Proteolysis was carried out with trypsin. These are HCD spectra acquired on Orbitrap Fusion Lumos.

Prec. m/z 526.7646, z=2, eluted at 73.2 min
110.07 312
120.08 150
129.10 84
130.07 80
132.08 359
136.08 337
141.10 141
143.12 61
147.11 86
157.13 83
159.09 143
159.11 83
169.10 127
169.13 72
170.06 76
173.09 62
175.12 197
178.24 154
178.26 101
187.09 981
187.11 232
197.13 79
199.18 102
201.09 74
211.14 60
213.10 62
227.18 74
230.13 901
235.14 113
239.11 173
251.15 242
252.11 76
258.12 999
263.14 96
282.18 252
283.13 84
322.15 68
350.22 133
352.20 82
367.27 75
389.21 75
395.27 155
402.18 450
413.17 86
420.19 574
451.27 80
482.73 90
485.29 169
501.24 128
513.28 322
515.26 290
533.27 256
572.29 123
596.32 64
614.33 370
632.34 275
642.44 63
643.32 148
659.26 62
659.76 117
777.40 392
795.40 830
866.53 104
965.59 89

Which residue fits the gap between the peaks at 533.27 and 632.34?
Observed 99.07, residue mass 99.07, matched to valine (V).

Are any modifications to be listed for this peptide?
No, nothing to report.

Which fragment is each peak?
110.07,imm(H)
136.08,imm(Y)
159.09,imm(W)
230.13,a(2)
235.14,int(YV-CO)
239.11,int(HT)
251.15,int(IH)
258.12,b(2)
263.14,int(YV)
283.13,y(2)
350.22,int(VIH)
352.20,int(IHT)
402.18,y(3)-H2O
420.19,y(3)
451.27,int(VIHT)
513.28,int(YVIH)
515.26,y(4)-H2O
533.27,y(4)
614.33,y(5)-H2O
632.34,y(5)
777.40,y(6)-H2O
795.40,y(6)

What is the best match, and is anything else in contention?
{"AWYVIHTY": 0.99}

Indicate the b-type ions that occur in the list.
b2.

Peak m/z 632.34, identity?
m/z 632.34, ion y(5), the last 5 residues (VIHTY), charge 1+.